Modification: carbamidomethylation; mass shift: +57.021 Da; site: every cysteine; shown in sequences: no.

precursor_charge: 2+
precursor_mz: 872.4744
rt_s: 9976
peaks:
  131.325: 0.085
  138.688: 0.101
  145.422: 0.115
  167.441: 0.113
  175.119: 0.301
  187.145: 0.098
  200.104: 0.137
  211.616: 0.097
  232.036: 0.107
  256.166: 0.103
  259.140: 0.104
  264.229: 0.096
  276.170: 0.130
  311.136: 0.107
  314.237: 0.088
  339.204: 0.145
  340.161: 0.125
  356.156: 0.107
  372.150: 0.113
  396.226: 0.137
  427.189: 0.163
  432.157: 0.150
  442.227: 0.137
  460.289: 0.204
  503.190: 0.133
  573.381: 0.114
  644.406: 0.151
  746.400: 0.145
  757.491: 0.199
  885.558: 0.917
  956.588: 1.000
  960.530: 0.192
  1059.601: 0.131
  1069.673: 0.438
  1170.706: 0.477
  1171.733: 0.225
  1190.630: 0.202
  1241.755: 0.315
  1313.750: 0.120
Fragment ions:
y1 +R 175.119
y2 +T 276.170
y4 +AI 460.289
y5 +L 573.381
y6 +A 644.406
y7 +L 757.491
y9 +GA 885.558
y10 +A 956.588
y11 +L 1069.673
y12 +T 1170.706
y13 +A 1241.755
b5 432.157
b6 +A 503.190
y2-NH3 259.140
int(GAA) 200.104
int(ALA) 256.166
ID: ADMGGAATLAGALALAITR (0.99)
Bond coverage: 12 of 18
Stretches of unproven order: A1-G5, G11-A12, A16-I17

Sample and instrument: Organisms in this study: Candida albicans and Proteus mirabilis HI4320. Sample details: strain: HI4320; medium: KBM cell culture medium; treatment: none (unconditioned medium); time: 5 h. The digesting enzyme was trypsin. The spectra were recorded on Q Exactive HF.